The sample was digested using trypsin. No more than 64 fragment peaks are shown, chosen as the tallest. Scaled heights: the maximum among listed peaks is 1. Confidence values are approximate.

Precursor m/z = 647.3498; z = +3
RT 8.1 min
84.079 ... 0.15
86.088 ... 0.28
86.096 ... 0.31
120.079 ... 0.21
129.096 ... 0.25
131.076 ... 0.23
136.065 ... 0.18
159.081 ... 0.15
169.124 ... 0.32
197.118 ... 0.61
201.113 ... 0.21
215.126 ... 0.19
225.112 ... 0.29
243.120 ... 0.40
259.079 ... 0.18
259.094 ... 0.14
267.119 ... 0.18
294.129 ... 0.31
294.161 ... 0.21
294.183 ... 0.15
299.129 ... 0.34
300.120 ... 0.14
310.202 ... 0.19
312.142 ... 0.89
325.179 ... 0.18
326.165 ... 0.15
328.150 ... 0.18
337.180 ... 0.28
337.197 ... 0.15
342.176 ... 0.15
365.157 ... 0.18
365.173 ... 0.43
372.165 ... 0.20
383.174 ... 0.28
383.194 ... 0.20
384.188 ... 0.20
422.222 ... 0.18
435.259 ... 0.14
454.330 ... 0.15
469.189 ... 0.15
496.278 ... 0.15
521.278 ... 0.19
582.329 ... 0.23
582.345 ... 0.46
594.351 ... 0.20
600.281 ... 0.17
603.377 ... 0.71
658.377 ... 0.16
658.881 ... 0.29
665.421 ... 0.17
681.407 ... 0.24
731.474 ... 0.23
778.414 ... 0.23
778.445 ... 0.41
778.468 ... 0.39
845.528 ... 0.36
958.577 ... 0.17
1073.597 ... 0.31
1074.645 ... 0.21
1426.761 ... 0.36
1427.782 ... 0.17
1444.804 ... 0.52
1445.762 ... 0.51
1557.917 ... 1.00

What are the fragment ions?
ion	m/z
imm(K-17)	84.079
imm(L/I)	86.096
imm(F)	120.079
y2	294.183
b4-18	365.173
b4	383.194
b5	496.278
y5	603.377
y11^2	658.377
y6	731.474
y7	845.528
y8	958.577
y9	1073.597
y12-18	1426.761
y12-17	1427.782
y12	1444.804
y13	1557.917

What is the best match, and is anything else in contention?
(pyro)-QLSALEELDINKPLVFK, 99%

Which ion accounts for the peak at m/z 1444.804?
Assignment for m/z 1444.804: y12, i.e. the last 12 residues (EELDINKPLVFK), charge 1+.

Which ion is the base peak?
The peak at m/z 1557.917 is the ion y13, which here means the last 13 residues (LEELDINKPLVFK), charge 1+.

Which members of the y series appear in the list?
y2, y5, y6, y7, y8, y9, y11, y12 and y13.

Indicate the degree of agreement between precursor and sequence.
Taking 647.3628 as the calculated m/z, the error equals -20.1 ppm.